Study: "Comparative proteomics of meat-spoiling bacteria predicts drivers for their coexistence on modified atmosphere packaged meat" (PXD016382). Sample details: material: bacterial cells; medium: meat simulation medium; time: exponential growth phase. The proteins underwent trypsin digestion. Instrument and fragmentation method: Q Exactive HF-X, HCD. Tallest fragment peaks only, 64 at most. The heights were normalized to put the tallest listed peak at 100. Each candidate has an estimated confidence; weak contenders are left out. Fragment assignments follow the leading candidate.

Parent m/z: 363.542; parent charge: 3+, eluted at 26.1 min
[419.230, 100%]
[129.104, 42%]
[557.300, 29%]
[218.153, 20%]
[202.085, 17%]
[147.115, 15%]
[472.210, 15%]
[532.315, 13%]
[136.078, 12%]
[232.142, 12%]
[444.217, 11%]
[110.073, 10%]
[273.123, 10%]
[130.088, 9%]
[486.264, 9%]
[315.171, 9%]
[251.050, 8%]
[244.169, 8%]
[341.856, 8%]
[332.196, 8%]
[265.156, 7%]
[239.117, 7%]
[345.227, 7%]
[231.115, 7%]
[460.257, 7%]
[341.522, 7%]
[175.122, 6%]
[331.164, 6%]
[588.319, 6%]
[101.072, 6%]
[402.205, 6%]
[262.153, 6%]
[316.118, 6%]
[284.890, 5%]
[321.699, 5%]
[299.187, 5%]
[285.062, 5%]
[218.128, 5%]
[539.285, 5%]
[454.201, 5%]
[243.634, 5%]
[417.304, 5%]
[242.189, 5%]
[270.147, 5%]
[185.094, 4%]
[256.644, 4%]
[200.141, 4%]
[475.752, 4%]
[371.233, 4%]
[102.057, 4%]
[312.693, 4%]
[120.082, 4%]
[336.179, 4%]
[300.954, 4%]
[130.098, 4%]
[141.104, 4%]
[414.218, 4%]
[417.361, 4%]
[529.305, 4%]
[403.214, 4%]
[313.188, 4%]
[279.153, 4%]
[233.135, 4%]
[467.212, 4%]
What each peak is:
147.115  y1
218.153  y2
332.196  y3
419.230  y4
532.315  y5
242.189  b2
371.233  b3
486.264  b4
243.634  b4²⁺
557.300  b5
279.153  b5²⁺
129.104  y1-H2O
130.088  y1-NH3
200.141  y2-H2O
315.171  y3-NH3
402.205  y4-NH3
539.285  b5-H2O
270.147  b5-H2O²⁺
529.305  a5
202.085  int(SN)
273.123  int(SNA)
316.118  int(EDA)
444.217  int(KEDA)
102.057  imm(E)
Rank 1: LKEDAISNAK
Confidence: 99%
Competing matches: none
Molecular formula: C46H81N13O17; Monoisotopic mass: 1087.5873 Da; Bond coverage: 8 of 9